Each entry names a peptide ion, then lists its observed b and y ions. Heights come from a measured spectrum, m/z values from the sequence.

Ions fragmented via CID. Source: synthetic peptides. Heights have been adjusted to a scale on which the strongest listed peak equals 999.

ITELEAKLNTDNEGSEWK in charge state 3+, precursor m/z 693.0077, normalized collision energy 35
215.14,46(b2)  231.62,5(y3^2)  275.14,1(y4^2)  333.19,39(y2)  344.18,38(b3)  368.17,1(y6^2)  393.22,10(b7^2)  425.19,14(y7^2)
457.27,53(b4)  462.23,14(y3)  506.79,15(b9^2)  533.23,19(y9^2)  549.27,17(y4)  557.31,16(b10^2)  586.31,59(b5)  590.25,34(y10^2)
606.29,156(y5)  614.82,74(b11^2)  646.79,48(y11^2)  657.35,78(b6)  671.85,102(b12^2)  710.84,65(y12^2)  735.33,33(y6)  736.37,99(b13^2)
746.36,239(y13^2)  764.88,11(b14^2)  785.44,40(b7)  808.39,17(b15^2)  810.88,387(y14^2)  849.37,85(y7)  867.42,331(y15^2)  872.92,21(b16^2)
898.52,26(b8)  931.94,999(y16^2)  964.40,57(y8)  965.96,35(b17^2)  1012.57,18(b9)  1065.45,25(y9)  1113.61,6(b10)  1179.49,7(y10)
1228.64,8(b11)  1292.58,1(y11)  1342.68,2(b12)  1471.73,1(b13)  1615.78,1(b15)

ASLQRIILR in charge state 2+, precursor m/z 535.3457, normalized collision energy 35
159.08,18(b2)  175.12,427(y1)  272.16,50(b3)  278.66,5(b5^2)  288.20,182(y2)  335.74,36(y5^2)  391.75,36(b7^2)  399.77,90(y6^2)
400.22,90(b4)  401.29,208(y3)  456.31,107(y7^2)  499.83,54(y8^2)  514.37,524(y4)  556.32,158(b5)  669.40,182(b6)  670.47,96(y5)
782.49,646(b7)  798.53,54(y6)  895.57,999(b8)  911.61,7(y7)

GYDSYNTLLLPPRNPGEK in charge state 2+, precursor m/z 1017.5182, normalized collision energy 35
333.18,1(y3)  423.15,5(b4)  430.23,26(y4)  504.29,1(y9^2)  544.27,18(y5)  586.21,2(b5)  617.37,121(y11^2)  667.89,7(y12^2)
700.26,31(b6)  700.37,31(y6)  724.91,13(y13^2)  745.89,4(b13^2)  797.43,42(y7)  801.30,9(b7)  806.45,11(y14^2)  849.96,105(y15^2)
851.43,20(b15^2)  894.48,999(y8)  907.48,23(y16^2)  914.39,11(b8)  944.47,20(b17^2)  1007.56,112(y9)  1027.47,18(b9)  1120.65,67(y10)
1140.56,97(b10)  1233.73,27(y11)  1237.61,16(b11)  1334.66,23(b12)  1334.78,23(y12)  1448.82,15(y13)  1490.76,9(b13)  1604.81,31(b14)
1611.89,5(y14)  1701.86,1(b15)  1758.88,3(b16)  1887.92,1(b17)

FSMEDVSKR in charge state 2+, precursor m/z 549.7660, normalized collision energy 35
175.12,82(y1)  235.11,136(b2)  245.16,18(y4^2)  302.67,80(y5^2)  303.21,80(y2)  366.15,21(b3)  367.20,40(y6^2)  390.25,336(y3)
432.72,999(y7^2)  476.23,989(y8^2)  489.31,418(y4)  495.19,125(b4)  604.34,560(y5)  610.22,109(b5)  709.29,41(b6)  733.38,602(y6)
796.32,28(b7)  864.42,578(y7)  924.41,45(b8)  951.46,129(y8)

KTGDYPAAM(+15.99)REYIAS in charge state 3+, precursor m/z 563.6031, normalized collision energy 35
177.09,17(y2)  230.15,2(b2)  283.13,1(b5^2)  287.17,1(b3)  290.17,11(y3)  331.66,6(b6^2)  367.18,5(b7^2)  402.20,17(b4)
443.21,3(y7^2)  453.23,11(y4)  476.22,10(b9^2)  478.73,8(y8^2)  514.25,24(y9^2)  554.27,136(b10^2)  565.26,3(b5)  582.28,4(y5)
618.79,46(b11^2)  644.31,5(y11^2)  662.31,3(b6)  700.32,248(b12^2)  701.82,28(y12^2)  730.33,6(y13^2)  733.35,8(b7)  738.38,6(y6)
756.86,999(b13^2)  780.85,23(y14^2)  792.38,850(b14^2)  804.39,8(b8)  885.41,4(y7)  951.42,1(b9)  956.45,4(y8)  1027.49,2(y9)
1107.53,1(b10)  1124.54,1(y10)  1236.57,1(b11)

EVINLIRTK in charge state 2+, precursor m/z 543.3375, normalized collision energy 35
229.12,320(b2)  248.16,131(y2)  259.18,6(y4^2)  315.72,18(y5^2)  342.20,89(b3)  372.74,164(y6^2)  404.26,522(y3)  429.28,999(y7^2)
456.25,154(b4)  470.28,34(b8^2)  478.82,254(y8^2)  517.35,829(y4)  569.33,172(b5)  630.43,410(y5)  682.41,36(b6)  744.47,971(y6)
838.51,233(b7)  857.56,557(y7)  939.56,111(b8)  956.63,26(y8)